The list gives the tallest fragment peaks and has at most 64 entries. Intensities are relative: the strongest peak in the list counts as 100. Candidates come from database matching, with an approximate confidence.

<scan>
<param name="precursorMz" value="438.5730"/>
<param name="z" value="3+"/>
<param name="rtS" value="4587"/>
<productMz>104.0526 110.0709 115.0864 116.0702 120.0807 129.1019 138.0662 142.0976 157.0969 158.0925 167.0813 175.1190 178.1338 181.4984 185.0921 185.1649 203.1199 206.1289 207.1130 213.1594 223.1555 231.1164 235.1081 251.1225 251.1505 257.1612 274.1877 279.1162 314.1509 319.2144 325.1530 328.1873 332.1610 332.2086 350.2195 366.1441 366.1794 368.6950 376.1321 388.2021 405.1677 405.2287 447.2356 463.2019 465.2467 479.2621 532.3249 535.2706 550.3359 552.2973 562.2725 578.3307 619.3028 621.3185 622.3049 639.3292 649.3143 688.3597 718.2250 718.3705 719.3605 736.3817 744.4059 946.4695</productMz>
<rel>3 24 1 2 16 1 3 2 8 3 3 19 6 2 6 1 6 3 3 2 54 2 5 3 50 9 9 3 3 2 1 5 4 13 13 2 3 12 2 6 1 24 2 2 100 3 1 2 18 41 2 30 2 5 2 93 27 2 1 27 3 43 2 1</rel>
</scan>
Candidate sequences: {"HIVDIPSFMVR": "99%"}
Theoretical neutral mass: 1312.6962 Da
Mass error: +0.8 ppm
Cleavages seen: 9 of 10
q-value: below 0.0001
Taxon: Toxoplasma gondii
Neutral mass: 1312.697 Da
Stretches of unproven order: H1-I2
Matched peaks: immonium M (104.0526), immonium H (110.0709), immonium F (120.0807), PS-CO internal (157.0969), y1-NH3 (158.0925), PS-H2O internal (167.0813), y1 (175.1190), PS internal (185.0921), IV-CO internal (185.1649), y3^2+ (203.1199), SF-CO internal (207.1130), IV internal (213.1594), a2 (223.1555), MV internal (231.1164), SF internal (235.1081), FM-CO internal (251.1225), b2 (251.1505), y2-NH3 (257.1612), y2 (274.1877), FM internal (279.1162), PSF-H2O internal (314.1509), IVD internal (328.1873), PSF internal (332.1610), b3-H2O (332.2086), b3 (350.2195), y6^2+ (368.6950), y3-NH3 (388.2021), y3 (405.2287), b4-H2O (447.2356), PSFM internal (463.2019), b4 (465.2467), y4-NH3 (535.2706), a5 (550.3359), y4 (552.2973), PSFMV internal (562.2725), b5 (578.3307), y5-H2O (621.3185), y5-NH3 (622.3049), y5 (639.3292), y6-H2O (718.3705), y6-NH3 (719.3605), y6 (736.3817), b7-H2O (744.4059)

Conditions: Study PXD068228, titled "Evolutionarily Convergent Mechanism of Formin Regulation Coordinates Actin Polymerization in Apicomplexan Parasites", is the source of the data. The sample comes from Toxoplasma gondii ME49. Cleavage enzyme: trypsin. The mass spectrometer used for acquisition was Orbitrap Eclipse.